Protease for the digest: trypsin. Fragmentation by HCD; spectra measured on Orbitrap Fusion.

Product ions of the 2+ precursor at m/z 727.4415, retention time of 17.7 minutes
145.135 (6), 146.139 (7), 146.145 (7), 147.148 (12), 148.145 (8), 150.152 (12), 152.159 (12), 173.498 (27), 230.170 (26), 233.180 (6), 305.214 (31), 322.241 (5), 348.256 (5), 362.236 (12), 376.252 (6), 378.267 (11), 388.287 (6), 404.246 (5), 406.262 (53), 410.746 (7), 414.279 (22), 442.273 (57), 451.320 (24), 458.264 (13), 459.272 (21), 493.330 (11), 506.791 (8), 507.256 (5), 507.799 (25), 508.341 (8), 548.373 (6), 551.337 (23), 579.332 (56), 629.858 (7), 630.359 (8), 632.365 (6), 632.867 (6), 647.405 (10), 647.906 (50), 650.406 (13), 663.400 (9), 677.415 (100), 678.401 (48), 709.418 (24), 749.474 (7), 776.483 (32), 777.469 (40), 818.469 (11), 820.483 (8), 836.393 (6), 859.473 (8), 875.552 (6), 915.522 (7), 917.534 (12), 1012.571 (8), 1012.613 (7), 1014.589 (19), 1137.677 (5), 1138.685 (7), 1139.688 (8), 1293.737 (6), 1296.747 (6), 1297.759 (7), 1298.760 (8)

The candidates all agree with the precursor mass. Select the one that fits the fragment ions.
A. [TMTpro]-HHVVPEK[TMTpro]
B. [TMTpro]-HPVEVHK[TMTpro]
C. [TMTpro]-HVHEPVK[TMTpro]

A; [TMTpro]-HHVVPEK[TMTpro]. How many b and y ions match? 9 for A, 3 for B and 5 for C.

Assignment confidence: confident
Ions assigned:
mz,ion
305.214,cleaved tag
414.279,a1
442.273,b1
451.320,y1
551.337,a2
579.332,b2
650.406,a3
677.415,y3
678.401,b3
749.474,a4
776.483,y4
777.469,b4
875.552,y5
1012.613,y6